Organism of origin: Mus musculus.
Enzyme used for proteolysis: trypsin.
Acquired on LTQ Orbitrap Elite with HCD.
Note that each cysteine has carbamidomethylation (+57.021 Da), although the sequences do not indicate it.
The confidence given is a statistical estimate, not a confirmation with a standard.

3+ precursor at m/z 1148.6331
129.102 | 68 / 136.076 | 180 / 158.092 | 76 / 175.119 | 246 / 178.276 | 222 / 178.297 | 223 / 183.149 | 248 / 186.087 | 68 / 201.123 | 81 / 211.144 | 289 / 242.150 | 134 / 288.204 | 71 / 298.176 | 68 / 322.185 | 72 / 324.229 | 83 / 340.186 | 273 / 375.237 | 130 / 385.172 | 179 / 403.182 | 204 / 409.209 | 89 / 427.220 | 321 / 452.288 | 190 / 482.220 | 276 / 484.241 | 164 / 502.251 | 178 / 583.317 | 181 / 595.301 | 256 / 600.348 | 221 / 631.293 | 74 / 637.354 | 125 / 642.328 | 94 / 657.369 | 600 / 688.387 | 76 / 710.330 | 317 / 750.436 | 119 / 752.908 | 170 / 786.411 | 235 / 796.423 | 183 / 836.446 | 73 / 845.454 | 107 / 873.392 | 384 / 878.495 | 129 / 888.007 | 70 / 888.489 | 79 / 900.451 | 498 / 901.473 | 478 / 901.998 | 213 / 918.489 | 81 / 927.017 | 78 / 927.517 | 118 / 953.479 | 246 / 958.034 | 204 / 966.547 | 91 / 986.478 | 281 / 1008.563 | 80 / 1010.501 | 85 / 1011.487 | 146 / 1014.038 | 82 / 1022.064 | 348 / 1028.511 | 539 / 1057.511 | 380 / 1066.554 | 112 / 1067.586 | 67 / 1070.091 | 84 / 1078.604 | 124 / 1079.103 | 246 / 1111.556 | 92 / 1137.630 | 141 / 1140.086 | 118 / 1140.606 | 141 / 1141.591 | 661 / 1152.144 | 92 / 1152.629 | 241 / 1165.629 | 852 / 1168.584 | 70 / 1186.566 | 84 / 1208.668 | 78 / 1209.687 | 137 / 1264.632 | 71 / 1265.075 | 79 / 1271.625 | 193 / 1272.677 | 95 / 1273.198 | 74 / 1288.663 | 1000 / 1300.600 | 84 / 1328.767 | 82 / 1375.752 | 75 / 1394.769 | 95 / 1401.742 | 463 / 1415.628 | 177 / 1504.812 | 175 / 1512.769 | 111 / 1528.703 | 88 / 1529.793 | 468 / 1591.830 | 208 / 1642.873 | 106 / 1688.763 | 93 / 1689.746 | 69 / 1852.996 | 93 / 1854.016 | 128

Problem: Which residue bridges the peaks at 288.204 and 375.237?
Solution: gap=87.033; residue=serine (S); residue mass=87.032

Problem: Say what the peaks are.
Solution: 175.119 = y1 | 288.204 = y2 | 375.237 = y3 | 600.348 = y5 | 657.369 = y6 | 786.411 = y7 | 900.451 = y8 | 1028.511 = y9 | 1141.591 = y10 | 1288.663 = y11 | 1401.742 = y12 | 1529.793 = y13 | 1642.873 = y14 | 878.495 = y15^2+ | 927.017 = y16^2+ | 186.087 = b2 | 642.328 = b6 | 953.479 = b9 | 1066.554 = b10 | 1165.629 = b11 | 583.317 = b11^2+ | 1375.752 = b13 | 688.387 = b13^2+ | 1504.812 = b14 | 752.908 = b14^2+ | 1591.830 = b15 | 796.423 = b15^2+ | 958.034 = b18^2+ | 1022.064 = b19^2+ | 1078.604 = b20^2+ | 1152.144 = b21^2+ | 1208.668 = b22^2+ | 1010.501 = y9-H2O | 1011.487 = y9-NH3 | 1271.625 = y11-NH3 | 1512.769 = y13-NH3 | 918.489 = y16-NH3^2+ | 836.446 = b16-NH3^2+ | 1070.091 = b20-NH3^2+ | 158.092 = a2 | 1137.630 = a11 | 183.149 = int PL-CO | 201.123 = int SL | 211.144 = int PL | 242.150 = int IQ | 298.176 = int SPL | 324.229 = int PLI | 340.186 = int PLE | 427.220 = int PLES | 452.288 = int PLIQ | 637.354 = int PLESPL | 927.517 = y16^2+ iso1 | 1079.103 = b20^2+ iso1

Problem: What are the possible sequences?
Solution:
- NADGKRPVDLVPLESPLIQIFLQNEGPQSLR 90%

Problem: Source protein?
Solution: Ankyrin repeat and SOCS box protein 9 (Asb9, Q91ZT8), residues 225 to 255.